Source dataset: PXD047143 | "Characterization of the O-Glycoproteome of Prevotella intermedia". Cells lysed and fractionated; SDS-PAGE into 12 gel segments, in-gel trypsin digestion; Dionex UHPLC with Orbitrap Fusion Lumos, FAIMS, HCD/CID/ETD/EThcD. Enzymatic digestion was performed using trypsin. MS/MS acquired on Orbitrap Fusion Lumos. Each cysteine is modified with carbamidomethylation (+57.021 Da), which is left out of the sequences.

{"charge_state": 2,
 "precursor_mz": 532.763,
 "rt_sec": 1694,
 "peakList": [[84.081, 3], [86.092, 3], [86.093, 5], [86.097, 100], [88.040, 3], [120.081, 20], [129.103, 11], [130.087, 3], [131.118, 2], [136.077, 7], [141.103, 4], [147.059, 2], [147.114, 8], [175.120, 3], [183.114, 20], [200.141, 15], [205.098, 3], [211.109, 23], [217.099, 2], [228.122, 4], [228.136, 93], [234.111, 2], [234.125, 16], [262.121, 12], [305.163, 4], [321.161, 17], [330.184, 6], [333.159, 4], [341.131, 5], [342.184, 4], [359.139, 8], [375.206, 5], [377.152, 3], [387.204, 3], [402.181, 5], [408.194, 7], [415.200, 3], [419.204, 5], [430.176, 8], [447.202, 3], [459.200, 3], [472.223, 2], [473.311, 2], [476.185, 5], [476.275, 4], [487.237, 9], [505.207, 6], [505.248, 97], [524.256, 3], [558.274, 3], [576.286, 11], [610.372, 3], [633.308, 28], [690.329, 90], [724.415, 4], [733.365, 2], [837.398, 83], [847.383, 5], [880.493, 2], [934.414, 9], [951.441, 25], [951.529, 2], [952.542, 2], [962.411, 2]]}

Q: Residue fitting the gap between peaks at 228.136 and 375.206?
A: The spacing of 147.070 matches phenylalanine (F), whose residue mass is 147.068.

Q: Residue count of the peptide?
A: Its length is 10 residues.

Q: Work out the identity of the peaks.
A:
  86.097 imm L/I
  505.248 y4
  228.136 b2
  690.329 y7
  837.398 y8
  633.308 y6
  951.441 y9
  211.109 b2-NH3
  120.081 imm F
  234.125 int NF-CO
  200.141 a2
  262.121 int NF
  576.286 y5
  129.103 y1-H2O
  934.414 y9-NH3
  487.237 y4-H2O
  430.176 int APTC
  147.114 y1
  359.139 int PTC
  408.194 y3
  375.206 b3
  341.131 int PTC-H2O
  419.204 y8++
  333.159 int FGGA
  130.087 y1-NH3
  84.081 imm K-NH3
  415.200 b4-NH3
  524.256 parent-NH3++
  205.098 int FG
  558.274 y5-H2O
  472.223 b5-NH3

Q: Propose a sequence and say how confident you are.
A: INFGGAPTCK
Confidence: 99%

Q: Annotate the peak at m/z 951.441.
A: For m/z 951.441, the assignment is y9: the last 9 residues (NFGGAPTCK), charge 1+.

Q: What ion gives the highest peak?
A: m/z 86.097 is assigned as imm L/I, that is, the immonium ion of leucine or isoleucine.

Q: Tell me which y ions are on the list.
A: y1, y3, y4, y5, y6, y7, y8 and y9.